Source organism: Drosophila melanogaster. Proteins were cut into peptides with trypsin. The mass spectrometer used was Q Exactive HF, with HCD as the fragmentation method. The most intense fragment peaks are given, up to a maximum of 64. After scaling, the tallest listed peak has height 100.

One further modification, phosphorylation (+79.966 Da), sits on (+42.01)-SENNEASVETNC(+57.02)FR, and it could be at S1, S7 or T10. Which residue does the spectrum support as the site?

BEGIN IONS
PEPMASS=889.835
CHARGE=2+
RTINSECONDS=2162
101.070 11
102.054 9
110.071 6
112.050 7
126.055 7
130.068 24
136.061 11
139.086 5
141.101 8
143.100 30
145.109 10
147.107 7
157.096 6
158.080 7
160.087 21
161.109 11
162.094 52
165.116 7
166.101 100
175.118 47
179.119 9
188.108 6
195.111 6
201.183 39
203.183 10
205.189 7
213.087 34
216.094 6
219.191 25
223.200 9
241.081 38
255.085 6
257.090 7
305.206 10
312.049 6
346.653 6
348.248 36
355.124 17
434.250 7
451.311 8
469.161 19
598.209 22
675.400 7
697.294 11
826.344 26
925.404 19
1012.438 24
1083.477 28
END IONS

The modification lies on S1, hence (+42.01)-S(+79.97)ENNEASVETNC(+57.02)FR. S1 fits y8 at 1012.438 and y9 at 1083.477; the alternative, S7, fails to. S1, not T10, is consistent with y6 at 826.344, y8 at 1012.438 and y9 at 1083.477.

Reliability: firm
Matched peaks: 175.118 [y1]; 241.081 [b2-H3PO4]; 1083.477 [y9]; 826.344 [y6]; 1012.438 [y8]; 598.209 [b5-H3PO4]; 925.404 [y7]; 469.161 [b4-H3PO4]; 355.124 [b3-H3PO4]; 697.294 [y5]; 102.054 [immonium E]